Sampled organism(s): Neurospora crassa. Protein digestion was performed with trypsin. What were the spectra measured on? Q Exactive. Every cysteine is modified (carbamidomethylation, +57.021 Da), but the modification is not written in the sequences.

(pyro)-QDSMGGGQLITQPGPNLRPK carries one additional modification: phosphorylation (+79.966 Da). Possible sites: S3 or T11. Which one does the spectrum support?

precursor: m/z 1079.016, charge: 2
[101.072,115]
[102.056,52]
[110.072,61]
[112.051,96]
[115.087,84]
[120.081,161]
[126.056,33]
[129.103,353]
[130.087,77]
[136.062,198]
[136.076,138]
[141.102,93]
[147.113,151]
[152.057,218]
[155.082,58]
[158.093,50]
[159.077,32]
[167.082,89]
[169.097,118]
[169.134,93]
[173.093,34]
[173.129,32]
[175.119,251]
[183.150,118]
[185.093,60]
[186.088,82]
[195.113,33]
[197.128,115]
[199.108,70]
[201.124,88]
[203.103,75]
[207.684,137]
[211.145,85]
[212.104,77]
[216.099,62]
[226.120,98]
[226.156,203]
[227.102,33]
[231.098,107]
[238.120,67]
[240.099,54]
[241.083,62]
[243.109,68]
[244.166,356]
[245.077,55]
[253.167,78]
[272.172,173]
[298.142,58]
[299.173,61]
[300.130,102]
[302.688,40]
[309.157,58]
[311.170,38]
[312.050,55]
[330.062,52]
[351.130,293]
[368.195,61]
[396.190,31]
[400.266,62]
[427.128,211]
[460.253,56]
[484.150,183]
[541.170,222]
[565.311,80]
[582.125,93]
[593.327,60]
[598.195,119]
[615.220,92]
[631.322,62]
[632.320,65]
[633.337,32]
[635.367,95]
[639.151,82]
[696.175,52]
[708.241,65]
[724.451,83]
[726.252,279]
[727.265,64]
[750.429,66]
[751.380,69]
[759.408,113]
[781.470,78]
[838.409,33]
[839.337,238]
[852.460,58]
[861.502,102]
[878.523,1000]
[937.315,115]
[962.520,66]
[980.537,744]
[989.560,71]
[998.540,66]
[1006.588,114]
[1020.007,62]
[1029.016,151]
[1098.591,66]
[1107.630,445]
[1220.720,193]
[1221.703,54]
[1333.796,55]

The site that agrees with b9 at 937.315, y10 at 1107.630 and y11 at 1220.720 is S3 and not T11. Site assignment: S3 ((pyro)-QDS(ph)MGGGQLITQPGPNLRPK).

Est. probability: 0.99
Assigned peaks: 147.11 y1 +K; 244.17 y2 +P; 400.27 y3 +R; 724.45 y6 +PNL; 781.47 y7 +G; 878.52 y8 +P; 1006.59 y9 +Q; 1107.63 y10 +T; 1220.72 y11 +I; 1333.80 y12 +L; 582.13 b5; 639.15 b6 +G; 696.18 b7 +G; 937.32 b9 +QL; 129.10 y1-H2O; 130.09 y1-NH3; 226.16 y2-H2O; 861.50 y8-NH3; 989.56 y9-NH3; 427.13 b4-H3PO4; 484.15 b5-H3PO4; 541.17 b6-H3PO4; 598.20 b7-H3PO4; 726.25 b8-H3PO4; 839.34 b9-H3PO4; 243.11 int. GGQ; 299.17 int. GQL; 300.13 int. GGGQ; 635.37 int. PGPNLR; 101.07 imm(Q)